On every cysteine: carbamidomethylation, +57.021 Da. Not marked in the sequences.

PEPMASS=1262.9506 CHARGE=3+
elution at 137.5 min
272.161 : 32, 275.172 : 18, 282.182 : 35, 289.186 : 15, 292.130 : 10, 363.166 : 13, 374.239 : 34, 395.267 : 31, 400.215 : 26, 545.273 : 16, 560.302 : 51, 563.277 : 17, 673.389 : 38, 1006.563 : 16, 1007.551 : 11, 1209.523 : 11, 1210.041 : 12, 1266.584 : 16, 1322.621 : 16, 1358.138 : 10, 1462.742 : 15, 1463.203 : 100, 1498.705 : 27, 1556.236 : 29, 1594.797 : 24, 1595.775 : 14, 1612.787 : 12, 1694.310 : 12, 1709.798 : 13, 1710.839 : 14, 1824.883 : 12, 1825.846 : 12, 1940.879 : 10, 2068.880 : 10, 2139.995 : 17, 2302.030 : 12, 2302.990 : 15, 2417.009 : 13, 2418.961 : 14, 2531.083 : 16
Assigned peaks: none
Ranked matches: unassigned
Precursor neutral mass: 3785.830 Da

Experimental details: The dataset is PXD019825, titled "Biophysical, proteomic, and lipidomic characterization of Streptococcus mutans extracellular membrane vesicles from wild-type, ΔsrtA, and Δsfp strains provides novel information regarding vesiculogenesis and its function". Taxon: Streptococcus mutans serotype C. Conditions of this sample: material: cytoplasmic membrane; medium: Terleckyj defined medium; genotype: srtA deletion. Cleaved with trypsin. Measurements were performed with Q Exactive HF as the instrument.